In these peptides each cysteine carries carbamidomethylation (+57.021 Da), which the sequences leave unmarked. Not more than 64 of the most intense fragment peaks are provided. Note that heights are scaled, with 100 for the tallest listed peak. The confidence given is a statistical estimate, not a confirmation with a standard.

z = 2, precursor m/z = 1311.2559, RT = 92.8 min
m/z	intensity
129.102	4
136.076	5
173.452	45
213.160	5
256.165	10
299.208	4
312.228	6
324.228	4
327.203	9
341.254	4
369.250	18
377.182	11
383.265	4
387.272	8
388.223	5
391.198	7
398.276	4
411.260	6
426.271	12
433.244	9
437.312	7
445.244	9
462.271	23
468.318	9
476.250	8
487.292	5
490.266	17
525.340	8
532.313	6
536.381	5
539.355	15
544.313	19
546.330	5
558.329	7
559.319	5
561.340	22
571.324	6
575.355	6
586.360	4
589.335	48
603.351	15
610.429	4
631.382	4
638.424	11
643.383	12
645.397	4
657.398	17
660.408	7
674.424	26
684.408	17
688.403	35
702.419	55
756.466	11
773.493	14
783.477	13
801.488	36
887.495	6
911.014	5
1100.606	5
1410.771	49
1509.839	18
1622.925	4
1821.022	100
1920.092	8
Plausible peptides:
  YGIGVVLVPTIVPNVNVQSIGDIVR: very high, 99%
Modifications: none
Elemental formula: C120H201N31O34
Precursor error: +0.8 ppm
Share of listed intensity explained: 62%
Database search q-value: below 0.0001
Source protein: FeS oxidoreductase (SMUL_2096, A0AA86AMG8)
Position in protein: 231-255
Protein's organism: Sulfurospirillum multivorans
Neutral mass: 2620.497 Da
Ion assignments:
129.102	4	?
136.076	5	Y immonium
173.452	45	?
213.160	5	internal-VL
256.165	10	internal-GVV
299.208	4	?
312.228	6	internal-VVL
324.228	4	?
327.203	9	internal-GIGV
341.254	4	?
369.250	18	internal-IGVV
377.182	11	?
383.265	4	?
387.272	8	y3
388.223	5	?
391.198	7	b4
398.276	4	?
411.260	6	internal-LVPT
426.271	12	?
433.244	9	?
437.312	7	?
445.244	9	?
462.271	23	a5
468.318	9	?
476.250	8	?
487.292	5	?
490.266	17	b5
525.340	8	?
532.313	6	?
536.381	5	?
539.355	15	?
544.313	19	?
546.330	5	?
558.329	7	?
559.319	5	y5
561.340	22	a6
571.324	6	b6-H2O
575.355	6	?
586.360	4	?
589.335	48	b6
603.351	15	?
610.429	4	?
631.382	4	?
638.424	11	?
643.383	12	?
645.397	4	?
657.398	17	?
660.408	7	?
674.424	26	a7
684.408	17	b7-H2O
688.403	35	?
702.419	55	b7
756.466	11	?
773.493	14	a8
783.477	13	b8-H2O
801.488	36	b8
887.495	6	y8
911.014	5	y17++
1100.606	5	y10
1410.771	49	y13
1509.839	18	y14
1622.925	4	y15
1821.022	100	y17
1920.092	8	y18

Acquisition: Species in the dataset: Sulfurospirillum multivorans and Sulfurospirillum cavolei NBRC 109482. Cells lysed by bead mill; crude extract run briefly into SDS gel, band excised, reduced, alkylated, trypsin digested, ZipTip desalted; nano-LC C18 90 min gradient, Orbitrap Fusion DDA with HCD. Experimental condition: material: cells; extract: crude extract, short SDS gel cleanup. The digest was prepared with trypsin. Instrument: Orbitrap Fusion, HCD.